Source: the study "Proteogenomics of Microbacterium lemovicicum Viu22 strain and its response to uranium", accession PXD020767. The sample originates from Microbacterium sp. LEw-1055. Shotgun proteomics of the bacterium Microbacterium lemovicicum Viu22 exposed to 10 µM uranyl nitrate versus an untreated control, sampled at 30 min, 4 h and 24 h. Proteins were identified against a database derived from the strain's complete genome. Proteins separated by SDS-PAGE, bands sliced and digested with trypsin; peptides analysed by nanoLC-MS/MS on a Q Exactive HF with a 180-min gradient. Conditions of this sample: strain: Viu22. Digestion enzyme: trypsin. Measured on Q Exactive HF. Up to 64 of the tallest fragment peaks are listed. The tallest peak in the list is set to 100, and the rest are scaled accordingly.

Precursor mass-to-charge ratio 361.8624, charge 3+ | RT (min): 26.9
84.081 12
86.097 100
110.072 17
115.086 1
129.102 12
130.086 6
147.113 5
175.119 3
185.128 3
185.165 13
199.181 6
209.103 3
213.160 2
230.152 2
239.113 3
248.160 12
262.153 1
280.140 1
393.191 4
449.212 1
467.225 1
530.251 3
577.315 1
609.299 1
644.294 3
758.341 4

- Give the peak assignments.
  {"175.12": "y1", "262.15": "y2", "393.19": "y3", "530.25": "y4", "644.29": "y5", "758.34": "y6", "213.16": "b2", "185.17": "a2", "86.10": "imm(L/I)", "110.07": "imm(H)"}

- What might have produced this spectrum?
  IVINNHMSR (good)

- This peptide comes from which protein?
  Multifunctional oxoglutarate decarboxylase/oxoglutarate dehydrogenase thiamine pyrophosphate-binding subunit/dihydrolipoyllysine-residue succinyltransferase subunit (kgd, A0A2T7WZG9, Microbacterium testaceum), residues 163 to 171.